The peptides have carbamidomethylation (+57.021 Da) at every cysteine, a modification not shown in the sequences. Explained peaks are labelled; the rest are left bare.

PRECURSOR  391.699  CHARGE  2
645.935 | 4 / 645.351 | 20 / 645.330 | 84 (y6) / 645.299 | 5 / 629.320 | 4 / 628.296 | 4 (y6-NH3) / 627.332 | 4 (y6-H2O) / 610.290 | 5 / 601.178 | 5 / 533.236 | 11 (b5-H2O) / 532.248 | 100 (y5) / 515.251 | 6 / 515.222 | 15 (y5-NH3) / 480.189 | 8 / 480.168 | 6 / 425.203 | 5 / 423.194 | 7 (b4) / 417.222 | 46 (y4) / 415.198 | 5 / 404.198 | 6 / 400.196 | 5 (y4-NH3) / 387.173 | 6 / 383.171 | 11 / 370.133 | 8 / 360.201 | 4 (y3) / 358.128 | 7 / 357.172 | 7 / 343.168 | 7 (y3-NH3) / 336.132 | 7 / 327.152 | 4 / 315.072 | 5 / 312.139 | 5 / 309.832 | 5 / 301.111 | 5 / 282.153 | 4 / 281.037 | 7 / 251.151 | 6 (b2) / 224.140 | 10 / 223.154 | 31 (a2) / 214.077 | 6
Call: HIDGQGR [0.99]
Calculated monoisotopic mass: 781.3831 Da | Bond coverage: 4 of 6 | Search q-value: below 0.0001 | Protein: O-succinylhomoserine sulfhydrylase (metZ, A0A0H3C9I9) | Location: 211-217 | Species: Caulobacter vibrioides | Observed mass: 781.383 Da

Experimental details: Sampled organism(s): Caulobacter vibrioides NA1000. The protease here was trypsin. Measurements were performed with timsTOF Pro as the instrument.